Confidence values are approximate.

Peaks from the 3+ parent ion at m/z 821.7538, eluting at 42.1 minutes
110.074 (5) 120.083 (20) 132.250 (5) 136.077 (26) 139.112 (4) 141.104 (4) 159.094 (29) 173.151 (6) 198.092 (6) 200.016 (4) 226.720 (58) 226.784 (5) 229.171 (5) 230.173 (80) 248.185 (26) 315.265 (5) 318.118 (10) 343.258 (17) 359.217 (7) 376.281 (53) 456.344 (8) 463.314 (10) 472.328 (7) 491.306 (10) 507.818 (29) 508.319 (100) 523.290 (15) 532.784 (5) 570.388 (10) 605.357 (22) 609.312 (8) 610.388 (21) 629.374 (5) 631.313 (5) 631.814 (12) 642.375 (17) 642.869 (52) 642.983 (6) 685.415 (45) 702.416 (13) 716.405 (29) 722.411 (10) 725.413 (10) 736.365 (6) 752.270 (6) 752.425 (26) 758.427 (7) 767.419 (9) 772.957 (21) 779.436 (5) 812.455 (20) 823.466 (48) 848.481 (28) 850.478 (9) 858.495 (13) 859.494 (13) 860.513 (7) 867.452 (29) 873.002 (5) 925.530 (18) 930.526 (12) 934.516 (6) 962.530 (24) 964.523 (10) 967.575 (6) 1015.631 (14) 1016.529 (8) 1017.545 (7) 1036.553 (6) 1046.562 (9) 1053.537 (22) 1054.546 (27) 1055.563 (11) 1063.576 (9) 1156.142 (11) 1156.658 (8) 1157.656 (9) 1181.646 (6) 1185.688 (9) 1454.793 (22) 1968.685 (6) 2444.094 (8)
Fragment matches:
376.28 y1 +K[TMT6plex]
491.31 y2 +D
605.36 y3 +N
752.43 y4 +F
867.45 y5 +D
1053.54 y6 +W
343.26 b1 +[TMT6plex]-L
456.34 b2 +I
570.39 b3 +N
685.42 b4 +D
848.48 b5 +Y
962.53 b6 +N
1063.58 b7 +T
1046.56 b7-NH3
315.27 a1
120.08 imm. F
136.08 imm. Y
159.09 imm. W
230.17 whole tag
1054.55 y6 M+1
1055.56 y6 M+2
Candidate peptides:
* [TMT6plex]-LINDYNTM[Oxidation]SIWDFNDK[TMT6plex]	almost certain
Mass error: +8.2 ppm; Precursor neutral mass: 2462.240 Da; Order taken from the database: M8-I10

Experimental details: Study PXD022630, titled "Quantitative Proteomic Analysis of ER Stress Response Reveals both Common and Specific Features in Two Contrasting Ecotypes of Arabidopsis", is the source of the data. Source species: Arabidopsis thaliana. Recorded for this sample: material: whole seedlings. Digestion protease: trypsin. For these measurements the instrument was Q Exactive and fragmentation was done by HCD.